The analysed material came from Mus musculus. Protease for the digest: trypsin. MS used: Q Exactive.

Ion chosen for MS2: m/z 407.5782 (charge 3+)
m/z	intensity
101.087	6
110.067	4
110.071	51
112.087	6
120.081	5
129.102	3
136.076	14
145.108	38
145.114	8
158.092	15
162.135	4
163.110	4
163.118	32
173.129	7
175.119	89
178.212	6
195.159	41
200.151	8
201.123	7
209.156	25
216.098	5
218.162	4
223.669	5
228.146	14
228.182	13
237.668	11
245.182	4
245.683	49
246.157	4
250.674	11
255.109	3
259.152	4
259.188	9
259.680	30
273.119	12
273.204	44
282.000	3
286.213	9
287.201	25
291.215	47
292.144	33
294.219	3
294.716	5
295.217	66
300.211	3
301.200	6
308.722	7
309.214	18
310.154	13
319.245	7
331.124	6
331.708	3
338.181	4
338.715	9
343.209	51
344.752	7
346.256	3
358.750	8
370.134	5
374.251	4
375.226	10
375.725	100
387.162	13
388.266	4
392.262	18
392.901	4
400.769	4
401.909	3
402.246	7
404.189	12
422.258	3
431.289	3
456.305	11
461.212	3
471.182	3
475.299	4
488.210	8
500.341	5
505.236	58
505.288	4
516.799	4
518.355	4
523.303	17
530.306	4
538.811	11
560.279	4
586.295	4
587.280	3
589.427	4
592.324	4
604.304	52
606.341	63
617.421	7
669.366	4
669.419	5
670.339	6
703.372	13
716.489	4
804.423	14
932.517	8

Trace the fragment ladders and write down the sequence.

The 3+ precursor ion, m/z 407.5782, has neutral mass 1219.713 Da.

y series | from C-terminus | start H2O + H+ (19.018):
y1 175.119: +156.101 = R
y3 404.189: +229.070 = perhaps D + N (order unknown)
y4 505.236: +101.047 = T
y5 604.304: +99.068 = V
y6 703.372: +99.068 = V
y7 804.423: +101.051 = T
What remains between the final y ion and the whole peptide (MH+)? 416.30 = K(+144.10) with the terminal +144.10

b series (read from the N-terminus; start 1.007, a proton):
b2 518.355: +517.348 = perhaps K(+144.10) + T, after taking off the terminal +144.10 (order unknown)
b3 617.421: +99.066 = V
b4 716.489: +99.068 = V

These steps get as far as (itraq4)-K(itraq4)TVVT<229.070>R, leaving the gaps open.

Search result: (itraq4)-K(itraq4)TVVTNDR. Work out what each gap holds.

ND accounts for the 229.070 gap (calc. 229.070).
Its calculated mass is 1219.713 Da, and the precursor gives 1219.713.

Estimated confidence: 99%
Ion assignments: {"imm R-NH3": 112.087, "cleaved tag": 145.108, "y(1)-NH3": 158.092, "y(1)": 175.119, "b(1) 2+": 209.156, "b(2)-H2O 2+": 250.674, "b(2) 2+": 259.680, "y(2)-NH3": 273.119, "b(3)-H2O 2+": 300.211, "b(3) 2+": 309.214, "internal TND": 331.124, "b(4) 2+": 358.750, "y(3)-NH3": 387.162, "y(3)": 404.189, "y(4)-NH3": 488.210, "b(2)-H2O": 500.341, "y(4)": 505.236, "b(2)": 518.355, "y(5)-H2O": 586.295, "y(5)-NH3": 587.280, "a(3)": 589.427, "y(5)": 604.304, "b(3)": 617.421, "y(6)": 703.372, "b(4)": 716.489, "y(7)": 804.423}